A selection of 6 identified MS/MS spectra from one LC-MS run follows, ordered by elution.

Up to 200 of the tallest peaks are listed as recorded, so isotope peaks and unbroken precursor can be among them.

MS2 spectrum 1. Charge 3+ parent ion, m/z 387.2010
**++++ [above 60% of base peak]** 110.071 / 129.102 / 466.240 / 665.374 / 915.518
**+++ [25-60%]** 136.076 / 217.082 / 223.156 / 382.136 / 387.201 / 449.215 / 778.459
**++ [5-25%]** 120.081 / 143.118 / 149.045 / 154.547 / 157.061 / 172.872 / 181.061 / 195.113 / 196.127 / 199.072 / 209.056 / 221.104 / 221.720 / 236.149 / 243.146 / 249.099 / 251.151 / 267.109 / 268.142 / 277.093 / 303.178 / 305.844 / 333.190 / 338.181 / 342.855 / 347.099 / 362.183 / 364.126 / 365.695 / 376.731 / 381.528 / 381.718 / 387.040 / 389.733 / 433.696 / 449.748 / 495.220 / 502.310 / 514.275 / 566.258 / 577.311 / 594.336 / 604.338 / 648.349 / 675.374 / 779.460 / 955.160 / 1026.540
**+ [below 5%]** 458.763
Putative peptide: DEHIAKQRY
Conf.: 0.99
Annotated peaks: {"338.181": "y2", "466.240": "y3", "594.336": "y4", "665.374": "y5", "333.190": "y5++", "778.459": "y6", "389.733": "y6++", "915.518": "y7", "305.844": "y7+++", "382.136": "b3", "495.220": "b4", "566.258": "b5", "449.215": "y3-NH3", "577.311": "y4-NH3", "648.349": "y5-NH3", "449.748": "y7-NH3++", "1026.540": "y8-H2O", "514.275": "y8-NH3++", "364.126": "b3-H2O", "217.082": "a2", "381.528": "parent-NH3+++", "387.201": "parent+++", "223.156": "int(HI-CO)", "249.099": "int(EH-H2O)", "251.151": "int(HI)", "267.109": "int(EH)", "110.071": "imm H", "136.076": "imm Y", "779.460": "y6 13C"}

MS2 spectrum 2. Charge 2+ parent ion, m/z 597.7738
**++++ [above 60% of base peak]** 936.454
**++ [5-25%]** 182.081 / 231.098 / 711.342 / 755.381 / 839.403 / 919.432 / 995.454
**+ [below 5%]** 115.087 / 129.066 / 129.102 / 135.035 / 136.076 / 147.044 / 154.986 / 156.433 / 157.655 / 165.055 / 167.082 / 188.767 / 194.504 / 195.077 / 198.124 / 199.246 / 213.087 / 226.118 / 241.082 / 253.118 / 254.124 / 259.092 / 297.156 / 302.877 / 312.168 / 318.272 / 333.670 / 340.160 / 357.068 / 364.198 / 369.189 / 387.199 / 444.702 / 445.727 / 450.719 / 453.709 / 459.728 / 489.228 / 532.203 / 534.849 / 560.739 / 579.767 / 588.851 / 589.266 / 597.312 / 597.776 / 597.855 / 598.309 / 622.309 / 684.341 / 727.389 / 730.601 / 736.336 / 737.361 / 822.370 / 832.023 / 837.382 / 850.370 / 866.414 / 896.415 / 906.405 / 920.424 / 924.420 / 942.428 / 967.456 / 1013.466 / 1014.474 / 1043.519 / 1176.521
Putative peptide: EEPQNRTSAY
Conf.: 0.99
Annotated peaks: {"182.081": "y1", "253.118": "y2", "711.342": "y6", "839.403": "y7", "936.454": "y8", "259.092": "b2", "942.428": "b8", "1013.466": "b9", "822.370": "y7-NH3", "919.432": "y8-NH3", "459.728": "y8-H2O++", "241.082": "b2-H2O", "736.336": "b6-H2O", "837.382": "b7-H2O", "924.420": "b8-H2O", "995.454": "b9-H2O", "231.098": "a2", "589.266": "parent-NH3++", "597.776": "parent++", "198.124": "int(PQ-CO)", "226.118": "int(PQ)", "340.160": "int(PQN)", "597.312": "int(PQNRT)", "684.341": "int(PQNRTS)", "136.076": "imm Y", "254.124": "y2 13C", "1014.474": "b9 13C"}

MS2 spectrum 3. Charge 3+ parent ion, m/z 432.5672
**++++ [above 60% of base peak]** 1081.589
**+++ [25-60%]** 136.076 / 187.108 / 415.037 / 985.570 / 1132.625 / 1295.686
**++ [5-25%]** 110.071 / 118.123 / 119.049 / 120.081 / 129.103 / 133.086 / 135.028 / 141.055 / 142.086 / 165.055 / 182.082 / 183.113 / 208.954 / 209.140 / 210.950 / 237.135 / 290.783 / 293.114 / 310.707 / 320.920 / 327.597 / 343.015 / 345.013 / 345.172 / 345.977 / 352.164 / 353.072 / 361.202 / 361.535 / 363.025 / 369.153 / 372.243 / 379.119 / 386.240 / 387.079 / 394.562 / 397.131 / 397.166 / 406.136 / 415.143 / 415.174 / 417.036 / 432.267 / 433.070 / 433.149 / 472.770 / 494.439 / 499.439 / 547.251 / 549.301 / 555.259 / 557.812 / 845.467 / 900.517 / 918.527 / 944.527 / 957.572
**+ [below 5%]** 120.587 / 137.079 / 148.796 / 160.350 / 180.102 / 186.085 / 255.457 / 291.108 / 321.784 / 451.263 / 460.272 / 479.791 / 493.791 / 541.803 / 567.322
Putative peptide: DVHVKRIHEY
Conf.: 0.99
Annotated peaks: {"182.082": "y1", "845.467": "y6", "944.527": "y7", "472.770": "y7++", "1081.589": "y8", "361.202": "y8+++", "352.164": "b3", "985.570": "b8", "557.812": "b9++", "293.114": "y2-H2O", "549.301": "b9-NH3++", "187.108": "a2", "957.572": "a8", "1295.686": "parent", "110.071": "imm H", "136.076": "imm Y", "137.079": "imm Y 13C", "361.535": "y8+++ 13C"}

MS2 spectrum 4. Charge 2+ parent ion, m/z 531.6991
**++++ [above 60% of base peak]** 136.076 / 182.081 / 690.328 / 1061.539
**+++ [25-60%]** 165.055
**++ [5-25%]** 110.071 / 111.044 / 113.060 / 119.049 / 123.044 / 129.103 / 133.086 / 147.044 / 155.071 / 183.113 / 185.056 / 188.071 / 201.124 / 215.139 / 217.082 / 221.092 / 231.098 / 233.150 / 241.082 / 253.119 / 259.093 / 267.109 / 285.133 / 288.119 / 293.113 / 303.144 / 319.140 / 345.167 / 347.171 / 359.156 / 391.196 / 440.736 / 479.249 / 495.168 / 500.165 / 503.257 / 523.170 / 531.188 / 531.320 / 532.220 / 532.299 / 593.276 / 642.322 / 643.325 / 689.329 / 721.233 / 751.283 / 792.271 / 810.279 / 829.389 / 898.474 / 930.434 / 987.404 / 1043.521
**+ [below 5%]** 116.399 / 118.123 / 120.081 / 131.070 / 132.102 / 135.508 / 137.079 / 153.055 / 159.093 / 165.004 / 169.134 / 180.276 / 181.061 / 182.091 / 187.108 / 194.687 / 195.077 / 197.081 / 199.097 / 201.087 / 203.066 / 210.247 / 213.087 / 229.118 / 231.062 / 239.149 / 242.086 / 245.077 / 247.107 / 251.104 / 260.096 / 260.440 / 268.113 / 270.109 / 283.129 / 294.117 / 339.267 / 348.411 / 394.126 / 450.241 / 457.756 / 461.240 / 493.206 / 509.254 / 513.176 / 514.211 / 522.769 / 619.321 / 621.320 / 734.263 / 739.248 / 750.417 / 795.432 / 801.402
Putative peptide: DDYESEAAY
Conf.: 0.99
Annotated peaks: {"182.081": "y1", "253.119": "y2", "231.062": "b2", "394.126": "b3", "523.170": "b4", "739.248": "b6", "810.279": "b7", "721.233": "b6-H2O", "792.271": "b7-H2O", "203.066": "a2", "270.109": "int(SEA-H2O)", "288.119": "int(SEA)", "359.156": "int(SEAA)", "136.076": "imm Y", "137.079": "imm Y 13C"}

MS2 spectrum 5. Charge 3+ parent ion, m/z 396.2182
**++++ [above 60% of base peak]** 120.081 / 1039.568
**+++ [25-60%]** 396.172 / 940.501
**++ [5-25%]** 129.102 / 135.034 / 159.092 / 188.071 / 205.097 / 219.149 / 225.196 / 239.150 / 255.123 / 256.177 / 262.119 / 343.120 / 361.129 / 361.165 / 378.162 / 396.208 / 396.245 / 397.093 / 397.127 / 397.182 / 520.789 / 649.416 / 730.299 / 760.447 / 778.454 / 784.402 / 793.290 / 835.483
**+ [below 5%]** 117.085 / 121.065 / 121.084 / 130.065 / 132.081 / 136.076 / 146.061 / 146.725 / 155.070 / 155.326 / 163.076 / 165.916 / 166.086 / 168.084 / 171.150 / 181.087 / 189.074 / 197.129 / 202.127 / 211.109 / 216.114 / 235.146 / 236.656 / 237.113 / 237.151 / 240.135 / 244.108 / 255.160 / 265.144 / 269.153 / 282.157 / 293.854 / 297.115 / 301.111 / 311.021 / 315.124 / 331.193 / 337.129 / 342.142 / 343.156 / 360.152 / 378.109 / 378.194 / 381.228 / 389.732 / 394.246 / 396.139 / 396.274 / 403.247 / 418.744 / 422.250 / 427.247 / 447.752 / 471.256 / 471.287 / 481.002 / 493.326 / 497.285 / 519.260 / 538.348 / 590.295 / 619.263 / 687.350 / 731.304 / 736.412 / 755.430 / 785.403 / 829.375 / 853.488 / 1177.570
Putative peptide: FVRPPAKEGW
Conf.: 0.99
Annotated peaks: {"205.097": "y1", "262.119": "y2", "519.260": "y4", "590.295": "y5", "687.350": "y6", "784.402": "y7", "940.501": "y8", "1039.568": "y9", "403.247": "b3", "202.127": "b3++", "244.108": "y2-H2O", "219.149": "a2", "256.177": "int(VR)", "394.246": "int(PPAK)", "422.250": "int(RPPA)", "120.081": "imm F", "159.092": "imm W", "121.084": "imm F 13C", "785.403": "y7 13C"}

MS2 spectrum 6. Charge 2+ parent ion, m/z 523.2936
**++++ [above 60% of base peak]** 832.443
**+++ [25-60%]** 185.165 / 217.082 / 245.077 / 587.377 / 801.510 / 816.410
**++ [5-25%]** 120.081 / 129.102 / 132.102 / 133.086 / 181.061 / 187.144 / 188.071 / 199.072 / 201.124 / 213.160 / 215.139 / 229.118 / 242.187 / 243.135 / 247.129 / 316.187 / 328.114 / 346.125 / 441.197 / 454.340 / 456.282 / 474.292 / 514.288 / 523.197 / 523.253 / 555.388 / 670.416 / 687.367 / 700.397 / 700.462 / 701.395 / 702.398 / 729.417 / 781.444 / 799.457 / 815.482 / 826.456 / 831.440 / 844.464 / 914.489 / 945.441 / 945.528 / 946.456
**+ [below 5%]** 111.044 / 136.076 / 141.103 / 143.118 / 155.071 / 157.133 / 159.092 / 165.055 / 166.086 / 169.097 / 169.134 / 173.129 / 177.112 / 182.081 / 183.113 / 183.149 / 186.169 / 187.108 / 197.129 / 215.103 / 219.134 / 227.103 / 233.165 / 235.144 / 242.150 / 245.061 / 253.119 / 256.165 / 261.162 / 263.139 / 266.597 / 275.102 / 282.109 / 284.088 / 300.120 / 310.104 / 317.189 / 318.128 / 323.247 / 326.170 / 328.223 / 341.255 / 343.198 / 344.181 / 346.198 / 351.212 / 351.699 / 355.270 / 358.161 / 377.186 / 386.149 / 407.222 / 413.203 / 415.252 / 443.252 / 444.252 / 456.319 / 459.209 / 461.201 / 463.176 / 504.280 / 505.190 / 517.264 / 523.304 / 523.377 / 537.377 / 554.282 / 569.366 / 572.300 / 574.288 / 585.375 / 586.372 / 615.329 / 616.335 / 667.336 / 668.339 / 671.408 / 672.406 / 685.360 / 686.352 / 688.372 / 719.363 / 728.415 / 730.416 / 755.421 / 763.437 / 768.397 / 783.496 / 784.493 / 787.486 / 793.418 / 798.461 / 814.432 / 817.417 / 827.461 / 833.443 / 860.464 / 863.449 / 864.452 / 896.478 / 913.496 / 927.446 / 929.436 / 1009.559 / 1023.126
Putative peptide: DETLLKVDL
Conf.: 0.99
Annotated peaks: {"132.102": "y1", "247.129": "y2", "346.198": "y3", "474.292": "y4", "587.377": "y5", "700.462": "y6", "801.510": "y7", "245.077": "b2", "346.125": "b3", "459.209": "b4", "799.457": "b7", "914.489": "b8", "229.118": "y2-H2O", "456.282": "y4-H2O", "569.366": "y5-H2O", "783.496": "y7-H2O", "328.114": "b3-H2O", "441.197": "b4-H2O", "554.282": "b5-H2O", "781.444": "b7-H2O", "896.478": "b8-H2O", "217.082": "a2", "318.128": "a3", "514.288": "parent-H2O++", "326.170": "int(ETL-H2O)", "328.223": "int(TLL)", "341.255": "int(LKV)", "343.198": "int(KVD)", "344.181": "int(ETL)", "355.270": "int(LLK)", "454.340": "int(LLKV)", "456.319": "int(TLLK)", "784.493": "y7-H2O 13C"}
Probably co-isolated: VLMDRLPSL (2+, m/z 522.30): b2 213.160, y2 219.134, y3 316.187, y5 585.375, b5 615.329, y6 700.397, b6 728.415, y7 831.440

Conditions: Organism: Homo sapiens. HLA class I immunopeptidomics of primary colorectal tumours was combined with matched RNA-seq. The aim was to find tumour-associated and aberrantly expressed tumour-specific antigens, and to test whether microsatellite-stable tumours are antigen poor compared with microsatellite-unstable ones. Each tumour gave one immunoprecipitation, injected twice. The sample: material: primary tumor tissue (large intestine); clinical group: colorectal adenocarcinoma; extract: HLA class I peptides (W6/32 immunoprecipitation). No protease digestion was performed before the peptides were measured. Tandem mass spectra were obtained on Orbitrap Ascend.